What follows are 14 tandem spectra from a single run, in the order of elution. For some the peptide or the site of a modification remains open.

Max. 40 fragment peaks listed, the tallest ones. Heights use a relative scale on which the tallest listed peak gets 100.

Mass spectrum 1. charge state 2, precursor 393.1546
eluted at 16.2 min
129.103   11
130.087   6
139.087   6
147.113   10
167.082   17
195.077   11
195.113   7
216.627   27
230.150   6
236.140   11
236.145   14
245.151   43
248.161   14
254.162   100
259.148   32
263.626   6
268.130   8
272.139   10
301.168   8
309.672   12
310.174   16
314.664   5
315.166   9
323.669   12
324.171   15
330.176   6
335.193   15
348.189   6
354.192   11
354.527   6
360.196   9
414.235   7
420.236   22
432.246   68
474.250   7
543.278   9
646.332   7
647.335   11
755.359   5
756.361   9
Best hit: SGS[Phospho]PMAR
Match confidence: probable, 90%
Modifications: phosphorylation on S3 | Chemical formula: C27H49N10O13PS | Theoretical neutral mass: 784.2939 Da | Matched intensity: 4% | From protein: Myelin basic protein (MBP, P02686)
Ion assignments: y5-H3PO4 2+ 272.139, y4 474.250, y5-H3PO4 543.278

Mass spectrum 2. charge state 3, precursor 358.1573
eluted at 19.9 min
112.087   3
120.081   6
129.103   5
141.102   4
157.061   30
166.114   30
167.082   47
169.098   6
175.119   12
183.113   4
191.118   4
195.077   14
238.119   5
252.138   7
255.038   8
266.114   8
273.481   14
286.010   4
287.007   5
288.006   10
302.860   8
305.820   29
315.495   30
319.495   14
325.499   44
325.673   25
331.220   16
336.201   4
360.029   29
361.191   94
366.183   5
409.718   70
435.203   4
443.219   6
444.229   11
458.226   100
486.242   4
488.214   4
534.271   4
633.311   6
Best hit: SS[Phospho]PAFGDRR
Match confidence: probable, 95%
Runners-up: S[Phospho]SPAFGDRR (outside chance, 5%)
Too few site-determining ions to place the modification firmly.
Modifications: phosphorylation on S2 | Chemical formula: C41H66N15O17P | Theoretical neutral mass: 1071.4499 Da | Matched intensity: 54% | From protein: Delta-aminolevulinic acid dehydratase (ALAD, P13716)
Ion assignments (first sequence): imm. R-NH3 112.087, imm. F 120.081, internal-PA-CO 141.102, b2-H3PO4 157.061, y2 2+ 166.114, internal-PA 169.098, y1 175.119, y4 2+ 252.138, b2 255.038, y7 3+ 273.481, p-H3PO4 3+ 325.499, y5 2+ 325.673, y2 331.220, y6 2+ 361.191, y7 2+ 409.718, y8-H3PO4 2+ 444.229, y4-NH3 486.242, internal-PAFGD 488.214, y5-NH3 633.311

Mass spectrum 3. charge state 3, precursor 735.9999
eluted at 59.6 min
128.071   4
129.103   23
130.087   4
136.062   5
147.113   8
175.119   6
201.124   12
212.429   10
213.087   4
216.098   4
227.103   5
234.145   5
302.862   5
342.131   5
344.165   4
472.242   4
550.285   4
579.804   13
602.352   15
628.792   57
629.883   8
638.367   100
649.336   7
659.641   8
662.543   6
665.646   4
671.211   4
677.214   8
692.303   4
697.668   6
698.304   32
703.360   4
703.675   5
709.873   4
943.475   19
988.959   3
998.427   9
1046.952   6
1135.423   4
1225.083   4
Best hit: IPDEGDTT[Phospho]PEKPEDPSALSK
Match confidence: favoured, 70%
Runners-up: IPDEGDT[Phospho]TPEKPEDPSALSK (outside chance, 20%)
Too few site-determining ions to place the modification firmly.
From protein: Ras-specific guanine nucleotide-releasing factor 1 (RASGRF1, Q13972)
Ion assignments (first sequence): y1-H2O 129.103, y1-NH3 130.087, y1 147.113, y4-NH3 2+ 201.124, y2 234.145, internal-PDE 342.131, y9 2+ 472.242, y6 602.352, y12 2+ 649.336, y19 3+ 698.304, y9 943.475, y18 2+ 998.427, y19 2+ 1046.952, b10 1135.423

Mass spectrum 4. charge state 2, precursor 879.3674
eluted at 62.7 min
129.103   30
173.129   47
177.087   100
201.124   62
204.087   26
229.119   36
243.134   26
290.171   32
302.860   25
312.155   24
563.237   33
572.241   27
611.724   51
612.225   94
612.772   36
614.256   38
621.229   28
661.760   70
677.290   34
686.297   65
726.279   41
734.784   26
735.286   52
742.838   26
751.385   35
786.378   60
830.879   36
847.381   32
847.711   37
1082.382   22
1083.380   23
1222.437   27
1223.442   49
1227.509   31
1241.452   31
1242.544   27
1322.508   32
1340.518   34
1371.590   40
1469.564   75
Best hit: ANRADS[Phospho]EEEGTVELSA
Match confidence: uncertain, 60%
Ion assignments: y2 177.087, y3 290.171, b11-H2O 2+ 611.724, b11-NH3 2+ 612.225, b12-NH3 2+ 661.760, b13-NH3 2+ 726.279, b13 2+ 734.784, b9 1082.382, b9 M+1 1083.380, b11-H2O 1222.437, b11-NH3 1223.442, b12-NH3 1322.508

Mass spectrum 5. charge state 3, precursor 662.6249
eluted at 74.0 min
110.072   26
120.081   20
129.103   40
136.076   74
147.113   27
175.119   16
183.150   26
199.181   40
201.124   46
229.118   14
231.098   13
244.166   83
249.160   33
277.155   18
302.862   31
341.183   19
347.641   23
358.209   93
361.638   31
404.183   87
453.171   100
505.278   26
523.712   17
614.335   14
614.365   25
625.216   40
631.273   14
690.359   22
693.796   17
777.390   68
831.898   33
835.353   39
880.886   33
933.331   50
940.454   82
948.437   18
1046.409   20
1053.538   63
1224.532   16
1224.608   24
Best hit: C[Carbamidomethyl]GGHSGS[Phospho]PILYSNAFPNK
Match confidence: probable, 85%
Runners-up: C[Carbamidomethyl]GGHS[Phospho]GSPILYSNAFPNK (outside chance, 15%)
Too few site-determining ions to place the modification firmly.
Modifications: carbamidomethylation on C1 and phosphorylation on S7 | Chemical formula: C83H125N24O29PS | Theoretical neutral mass: 1984.8503 Da | Matched intensity: 56% | From protein: Protein DOP1A (DOP1A, Q5JWR5)
Ion assignments (first sequence): imm. H 110.072, imm. F 120.081, y1-H2O 129.103, imm. Y 136.076, y1 147.113, internal-LY-CO 249.160, internal-LY 277.155, y3-NH3 341.183, y3 358.209, b8-H3PO4 2+ 361.638, y4 505.278, b10 2+ 523.712, b7-H3PO4 625.216, y6 690.359, y7 777.390, b9-H3PO4 835.353, b9 933.331, y8 940.454, b10-H3PO4 948.437, b10 1046.409, y9 1053.538

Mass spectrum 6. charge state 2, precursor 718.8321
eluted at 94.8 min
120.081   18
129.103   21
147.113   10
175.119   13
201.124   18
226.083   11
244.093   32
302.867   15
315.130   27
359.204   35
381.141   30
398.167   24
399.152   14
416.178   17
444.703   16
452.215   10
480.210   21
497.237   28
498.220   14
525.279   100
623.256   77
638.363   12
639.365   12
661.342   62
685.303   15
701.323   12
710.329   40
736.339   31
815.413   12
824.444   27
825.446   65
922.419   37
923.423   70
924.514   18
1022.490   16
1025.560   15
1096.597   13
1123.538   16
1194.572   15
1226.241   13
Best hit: QDATVWIPS[Phospho]PSR
Match confidence: secure, 98%
Modifications: phosphorylation on S9 | Chemical formula: C60H94N17O22P | Theoretical neutral mass: 1435.6497 Da | Matched intensity: 50% | From protein: Pleckstrin homology domain-containing family A member 6 (PLEKHA6, Q9Y2H5)
Ion assignments: y1 175.119, internal-TV 201.124, b2-H2O 226.083, b2 244.093, b3 315.130, y3 359.204, b4-H2O 398.167, b4-NH3 399.152, b4 416.178, b5-H2O 497.237, b5-NH3 498.220, y5-H3PO4 525.279, y5 623.256, y6-H3PO4 638.363, b6 701.323, y6 736.339, y7-H3PO4 824.444, y7 922.419

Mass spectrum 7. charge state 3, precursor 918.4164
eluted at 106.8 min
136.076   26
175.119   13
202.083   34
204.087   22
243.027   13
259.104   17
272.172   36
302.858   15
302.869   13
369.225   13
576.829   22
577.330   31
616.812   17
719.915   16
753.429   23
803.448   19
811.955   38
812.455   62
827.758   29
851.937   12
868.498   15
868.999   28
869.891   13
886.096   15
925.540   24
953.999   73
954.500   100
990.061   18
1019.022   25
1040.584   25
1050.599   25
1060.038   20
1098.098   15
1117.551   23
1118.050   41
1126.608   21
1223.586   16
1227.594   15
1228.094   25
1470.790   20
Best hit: NSGYDT[Phospho]EPEIIEETNIDRVPEPR
Match confidence: probable, 90%
Modifications: phosphorylation on T6 | Chemical formula: C113H178N31O47P | Theoretical neutral mass: 2752.2229 Da | Matched intensity: 41% | From protein: UPF0606 protein KIAA1549L (KIAA1549L, Q6ZVL6)
Ion assignments: imm. Y 136.076, y1 175.119, b2 202.083, b3 259.104, y2 272.172, y16 2+ 953.999, y16 2+ M+1 954.500, y18-H3PO4 2+ 1060.038, y19-H3PO4 2+ 1117.551, y19-H3PO4 2+ M+1 1118.050, y21-H3PO4 2+ 1227.594, y21-H3PO4 2+ M+1 1228.094

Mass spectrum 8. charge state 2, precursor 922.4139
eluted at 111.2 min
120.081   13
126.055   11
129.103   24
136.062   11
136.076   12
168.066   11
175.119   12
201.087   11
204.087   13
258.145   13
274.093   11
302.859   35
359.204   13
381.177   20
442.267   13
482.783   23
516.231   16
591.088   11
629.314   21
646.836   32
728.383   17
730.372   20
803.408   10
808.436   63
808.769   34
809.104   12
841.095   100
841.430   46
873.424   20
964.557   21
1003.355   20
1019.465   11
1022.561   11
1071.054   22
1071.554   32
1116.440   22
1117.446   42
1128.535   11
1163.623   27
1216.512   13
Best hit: SGLEELVLSEM[Oxidation]NS[Phospho]PSR
Match confidence: favoured, 75%
Runners-up: SGLEELVLS[Phospho]EM[Oxidation]NSPSR (outside chance, 10%)
Too few site-determining ions to place the modification firmly.
From protein: GRIP1-associated protein 1 (GRIPAP1, Q4V328)
Ion assignments (first sequence): y1 175.119, b3 258.145, y3 359.204, b5 516.231, b6 629.314, b7 728.383, p-H3PO4 2+ 873.424, y8 1003.355, y9 1116.440

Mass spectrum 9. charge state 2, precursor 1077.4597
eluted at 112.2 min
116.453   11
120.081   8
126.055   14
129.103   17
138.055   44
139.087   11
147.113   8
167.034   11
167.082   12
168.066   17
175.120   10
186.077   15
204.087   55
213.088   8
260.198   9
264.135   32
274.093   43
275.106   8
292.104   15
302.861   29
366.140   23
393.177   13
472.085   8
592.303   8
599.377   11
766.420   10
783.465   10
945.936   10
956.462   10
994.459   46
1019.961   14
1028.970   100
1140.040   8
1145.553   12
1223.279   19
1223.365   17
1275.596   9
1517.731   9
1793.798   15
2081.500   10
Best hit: S[Phospho]PPEM[Oxidation]LEESDC[Carbamidomethyl]PSPLELK
Match confidence: probable, 90%
Modifications: phosphorylation on S1, oxidation on M5 and carbamidomethylation on C11 | Chemical formula: C87H141N20O37PS2 | Theoretical neutral mass: 2152.8946 Da | Matched intensity: 17% | From protein: Dual specificity calcium/calmodulin-dependent 3',5'-cyclic nucleotide phosphodiesterase 1B (PDE1B, Q01064)
Ion assignments: y1-H2O 129.103, y1 147.113, b2-H3PO4 167.082, y2 260.198, b3-H3PO4 264.135, b4-H3PO4 393.177, y5 599.377, y7 783.465, y10 1145.553

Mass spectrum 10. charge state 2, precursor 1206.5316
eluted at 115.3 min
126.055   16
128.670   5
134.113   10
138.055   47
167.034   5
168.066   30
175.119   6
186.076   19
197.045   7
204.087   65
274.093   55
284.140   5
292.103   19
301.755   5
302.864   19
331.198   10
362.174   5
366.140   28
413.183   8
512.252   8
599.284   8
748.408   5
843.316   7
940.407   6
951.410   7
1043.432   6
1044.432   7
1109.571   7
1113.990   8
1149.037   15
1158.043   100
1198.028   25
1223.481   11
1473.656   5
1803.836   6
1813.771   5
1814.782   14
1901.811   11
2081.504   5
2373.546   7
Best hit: WPEVSPEDTQSLSLSEES[Phospho]PSK
Match confidence: favoured, 80%
Runners-up: WPEVSPEDTQSLSLS[Phospho]EESPSK (outside chance, 10%)
Too few site-determining ions to place the modification firmly.
From protein: Microtubule-associated protein 1A (MAP1A, P78559)
Ion assignments (first sequence): b2 284.140, y3 331.198, b3 413.183, b4 512.252, b5 599.284, y7 843.316, b8 940.407, y9 1043.432, y9 M+1 1044.432, p-NH3 2+ 1198.028, y16 1813.771

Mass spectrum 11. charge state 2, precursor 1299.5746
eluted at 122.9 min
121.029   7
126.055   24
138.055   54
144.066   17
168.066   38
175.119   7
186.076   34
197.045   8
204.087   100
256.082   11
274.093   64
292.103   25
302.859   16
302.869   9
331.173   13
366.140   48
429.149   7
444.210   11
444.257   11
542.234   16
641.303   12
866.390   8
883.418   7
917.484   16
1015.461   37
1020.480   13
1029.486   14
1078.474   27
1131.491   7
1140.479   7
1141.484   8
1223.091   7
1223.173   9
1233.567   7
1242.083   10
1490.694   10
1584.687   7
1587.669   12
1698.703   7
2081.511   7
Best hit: TDLNPDNLQGGDDLDPNYVLSS[Phospho]R
Match confidence: uncertain, 60%
Runners-up: TDLNPDNLQGGDDLDPNYVLS[Phospho]SR (outside chance, 30%)
Too few site-determining ions to place the modification firmly.
From protein: Creatine kinase B-type (CKB, P12277)
Ion assignments (first sequence): y1 175.119, y3-H3PO4 331.173, y3 429.149, b4 444.210, y4-H3PO4 444.257, y4 542.234, y5 641.303, b8-NH3 866.390, b8 883.418, y8-H3PO4 917.484, y8 1015.461, y14 1587.669, y15-NH3 1698.703

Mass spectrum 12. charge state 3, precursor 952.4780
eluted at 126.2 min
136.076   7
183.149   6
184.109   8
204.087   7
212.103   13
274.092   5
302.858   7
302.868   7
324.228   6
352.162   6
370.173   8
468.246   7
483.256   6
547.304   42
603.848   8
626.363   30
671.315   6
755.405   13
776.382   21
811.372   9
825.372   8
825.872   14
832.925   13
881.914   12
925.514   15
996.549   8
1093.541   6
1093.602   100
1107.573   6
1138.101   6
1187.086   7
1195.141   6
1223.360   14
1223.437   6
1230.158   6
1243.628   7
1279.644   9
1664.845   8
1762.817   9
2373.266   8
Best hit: NPSALC[Carbamidomethyl]SGSRLS[Phospho]EPLLPAGLEPGSPLR
Match confidence: uncertain, 45%
Runners-up: NPSALC[Carbamidomethyl]SGS[Phospho]RLSEPLLPAGLEPGSPLR (outside chance, 25%); NPSALC[Carbamidomethyl]S[Phospho]GSRLSEPLLPAGLEPGSPLR (outside chance, 20%)
Too few site-determining ions to place the modification firmly.
From protein: Isoform 3 of Protein tweety homolog 1 (TTYH1, Q9H313-3)
Ion assignments (first sequence): a2 184.109, b2 212.103, internal-PLL 324.228, b4-H2O 352.162, b4 370.173, internal-PAGLE 468.246, b5 483.256, y11 2+ 547.304, y12 2+ 603.848, y6 626.363, b13-H3PO4 2+ 671.315, y7 755.405, b15-H3PO4 2+ 776.382, b15 2+ 825.372, b15 2+ M+1 825.872, b16-H3PO4 2+ 832.925, b16 2+ 881.914, y9 925.514, y10 996.549, y11 1093.602, y22-H3PO4 2+ 1138.101, y22 2+ 1187.086, y24-H3PO4 2+ 1230.158, y23 2+ 1243.628, b16-H3PO4 1664.845, b16 1762.817

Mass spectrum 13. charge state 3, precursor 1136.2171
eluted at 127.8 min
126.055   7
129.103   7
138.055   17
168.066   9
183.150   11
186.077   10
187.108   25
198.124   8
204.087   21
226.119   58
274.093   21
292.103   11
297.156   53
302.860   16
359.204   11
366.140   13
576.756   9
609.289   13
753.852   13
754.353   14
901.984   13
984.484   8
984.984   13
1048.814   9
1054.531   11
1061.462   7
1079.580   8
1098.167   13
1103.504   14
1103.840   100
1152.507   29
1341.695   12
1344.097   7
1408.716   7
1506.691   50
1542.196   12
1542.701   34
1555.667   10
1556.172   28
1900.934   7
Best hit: LNNLS[Phospho]PAPHLASGSPPPGLPSGLPSGLQSGS[Phospho]PSR
Match confidence: outside chance, 35%
Runners-up: LNNLS[Phospho]PAPHLASGSPPPGLPSGLPSGLQS[Phospho]GSPSR (outside chance, 15%)
Too few site-determining ions to place the modification firmly.
Ion assignments (first sequence): y3 359.204, y11 2+ 576.756, y15 2+ 753.852, y15 2+ M+1 754.353, b19-H3PO4 2+ 901.984, y20 2+ 984.484, y20 2+ M+1 984.984, y11-H3PO4 1054.531, y11 1152.507, b14-H3PO4 1341.695, y15-H3PO4 1408.716, y15 1506.691, b19 1900.934

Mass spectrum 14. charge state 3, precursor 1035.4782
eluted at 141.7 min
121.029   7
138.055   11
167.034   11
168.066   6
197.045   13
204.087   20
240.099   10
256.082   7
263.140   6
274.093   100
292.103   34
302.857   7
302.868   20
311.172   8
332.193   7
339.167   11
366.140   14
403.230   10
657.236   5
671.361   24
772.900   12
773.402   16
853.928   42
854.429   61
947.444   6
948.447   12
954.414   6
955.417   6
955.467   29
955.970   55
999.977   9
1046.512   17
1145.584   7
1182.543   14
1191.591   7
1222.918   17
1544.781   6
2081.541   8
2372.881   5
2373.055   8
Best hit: [Gln->pyro-Glu]-QQVEGTAQEAVS[Phospho]AAGAAAQQVVDQATEAGQK
Match confidence: favoured, 80%
Runners-up: [Gln->pyro-Glu]-QQVEGT[Phospho]AQEAVSAAGAAAQQVVDQATEAGQK (outside chance, 5%)
Too few site-determining ions to place the modification firmly.
From protein: Adipogenesis regulatory factor (ADIRF, Q15847)
Ion assignments (first sequence): b2 240.099, a3 311.172, y3 332.193, b3 339.167, y4 403.230, y9 947.444, b9 954.414, b9 M+1 955.417, y10 1046.512, y11 1145.584

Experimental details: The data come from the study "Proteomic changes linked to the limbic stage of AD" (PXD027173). The sample was prepared from Homo sapiens. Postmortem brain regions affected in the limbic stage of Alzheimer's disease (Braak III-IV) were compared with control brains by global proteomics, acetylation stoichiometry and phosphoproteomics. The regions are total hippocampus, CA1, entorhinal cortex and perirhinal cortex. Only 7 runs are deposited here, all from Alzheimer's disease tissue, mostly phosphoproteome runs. Conditions of this sample: material: brain tissue, entorhinal cortex; clinical group: Alzheimer's disease (Braak stage III-IV); extract: Fe(III)-IMAC phosphopeptide enrichment. Protease used: trypsin. Run on Q Exactive HF, fragmented with HCD.